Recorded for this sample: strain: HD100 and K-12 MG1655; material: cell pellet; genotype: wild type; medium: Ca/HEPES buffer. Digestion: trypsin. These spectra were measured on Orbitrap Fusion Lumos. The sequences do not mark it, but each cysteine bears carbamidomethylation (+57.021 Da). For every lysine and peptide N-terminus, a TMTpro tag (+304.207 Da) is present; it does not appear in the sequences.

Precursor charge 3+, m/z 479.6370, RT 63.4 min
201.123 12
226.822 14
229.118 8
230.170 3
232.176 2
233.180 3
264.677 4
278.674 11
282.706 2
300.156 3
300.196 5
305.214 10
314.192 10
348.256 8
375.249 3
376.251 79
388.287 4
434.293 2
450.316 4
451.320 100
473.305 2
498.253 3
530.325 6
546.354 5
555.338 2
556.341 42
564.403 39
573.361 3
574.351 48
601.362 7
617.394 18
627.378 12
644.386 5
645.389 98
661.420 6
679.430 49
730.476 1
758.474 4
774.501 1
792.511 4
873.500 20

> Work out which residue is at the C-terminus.
Lysine, written K.

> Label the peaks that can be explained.
451.32 (y1 +K) | 564.40 (y2 +L) | 282.71 (y2²⁺) | 679.43 (y3 +D) | 792.51 (y4 +I) | 376.25 (b1 +A) | 473.31 (b2 +P) | 574.35 (b3 +T) | 645.39 (b4 +A) | 758.47 (b5 +I) | 873.50 (b6 +D) | 434.29 (y1-NH3) | 661.42 (y3-H2O) | 774.50 (y4-H2O) | 556.34 (b3-H2O) | 627.38 (b4-H2O) | 348.26 (a1) | 546.35 (a3) | 617.39 (a4) | 730.48 (a5) | 201.12 (ID-CO internal) | 229.12 (ID internal) | 300.16 (AID internal) | 498.25 (PTAID internal) | 305.21 (intact tag)

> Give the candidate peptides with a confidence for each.
APTAIDLK
P(correct): 0.99
Competing matches: none found

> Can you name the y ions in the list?
y1, y2, y3 and y4.

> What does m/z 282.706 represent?
m/z 282.706 is due to y2²⁺, that is, the last 2 residues (LK), charge 2+.

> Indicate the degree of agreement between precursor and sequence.
Calculation gives m/z 479.6371, hence an error of -0.3 ppm.